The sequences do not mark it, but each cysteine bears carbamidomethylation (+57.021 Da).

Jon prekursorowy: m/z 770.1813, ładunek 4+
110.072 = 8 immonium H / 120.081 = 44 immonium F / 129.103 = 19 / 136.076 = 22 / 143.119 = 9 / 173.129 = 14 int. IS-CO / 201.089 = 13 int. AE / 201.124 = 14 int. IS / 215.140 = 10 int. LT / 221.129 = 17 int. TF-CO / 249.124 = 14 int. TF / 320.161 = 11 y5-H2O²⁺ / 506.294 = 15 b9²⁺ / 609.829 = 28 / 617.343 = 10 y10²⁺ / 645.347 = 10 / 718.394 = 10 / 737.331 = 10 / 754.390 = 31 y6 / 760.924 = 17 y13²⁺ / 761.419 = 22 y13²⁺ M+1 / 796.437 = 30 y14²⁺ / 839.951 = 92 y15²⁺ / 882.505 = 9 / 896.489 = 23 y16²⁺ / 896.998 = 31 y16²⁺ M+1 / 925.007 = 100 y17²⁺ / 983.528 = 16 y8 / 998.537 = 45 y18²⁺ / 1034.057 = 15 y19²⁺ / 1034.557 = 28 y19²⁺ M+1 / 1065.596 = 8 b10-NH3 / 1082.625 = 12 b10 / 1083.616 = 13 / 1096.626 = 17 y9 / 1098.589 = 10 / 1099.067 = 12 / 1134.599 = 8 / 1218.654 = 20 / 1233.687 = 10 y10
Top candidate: QKVQLTIAEAFGISASSLHLTKPTFFSR
Estimated probability: 0.90
Runners-up: none
Chemical formula: C141H225N37O40
Explained intensity: 79%
Protein's organism: Homo sapiens
Measured neutral mass: 3076.696 Da
Residues whose order the peaks leave open: Q1-E9, S16-L18, T21-K22, P23-R28

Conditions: Source organism: Homo sapiens. Proteins were subjected to digestion with trypsin. Precursor fragmentation: HCD.